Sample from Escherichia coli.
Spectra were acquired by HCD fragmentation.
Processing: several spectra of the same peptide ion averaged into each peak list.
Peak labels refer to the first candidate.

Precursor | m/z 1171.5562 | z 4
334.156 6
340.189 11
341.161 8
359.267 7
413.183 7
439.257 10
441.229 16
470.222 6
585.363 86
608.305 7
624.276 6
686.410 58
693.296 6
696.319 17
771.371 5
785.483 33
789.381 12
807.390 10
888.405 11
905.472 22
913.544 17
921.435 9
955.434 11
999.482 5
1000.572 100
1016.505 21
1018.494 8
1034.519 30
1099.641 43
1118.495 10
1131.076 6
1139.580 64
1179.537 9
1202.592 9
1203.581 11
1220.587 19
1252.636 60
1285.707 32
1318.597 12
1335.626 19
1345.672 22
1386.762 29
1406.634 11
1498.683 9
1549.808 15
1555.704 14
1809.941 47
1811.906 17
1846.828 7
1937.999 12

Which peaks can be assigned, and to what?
[(1000.572, "y9"), (585.363, "y5"), (1139.580, "y21^2"), (1252.636, "y23^2"), (686.410, "y6"), (1809.941, "y16"), (1099.641, "y10"), (785.483, "y7"), (1285.707, "y12"), (1034.519, "b9"), (1386.762, "y13"), (1345.672, "y24^2"), (905.472, "y16^2"), (1016.505, "b9-18"), (1335.626, "b11"), (1220.587, "b10"), (913.544, "y8"), (1549.808, "y14"), (1555.704, "b13"), (789.381, "b7-18"), (1937.999, "y18"), (1318.597, "b11-17"), (1203.581, "b10-17"), (340.189, "int PEL"), (807.390, "b7"), (439.257, "int PELV"), (921.435, "b8"), (1202.592, "b10-18"), (1498.683, "b12"), (341.161, "int PGW"), (1846.828, "b16"), (359.267, "y3"), (413.183, "int WPE"), (334.156, "int FW"), (624.276, "int PEPGWG"), (1131.076, "y21-17^2")]

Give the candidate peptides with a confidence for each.
EVVNTTYNLWDYGYGAFWPEPGWGAPYYTN[Deamidated]AVSQVTPELVK [very high]

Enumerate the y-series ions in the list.
y3, y5, y6, y7, y8, y9, y10, y12, y13, y14, y16, y18, y21, y23 and y24.

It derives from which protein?
Outer membrane protein Slp (slp, P37194), residues 148 to 188.

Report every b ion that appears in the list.
b7, b8, b9, b10, b11, b12, b13 and b16.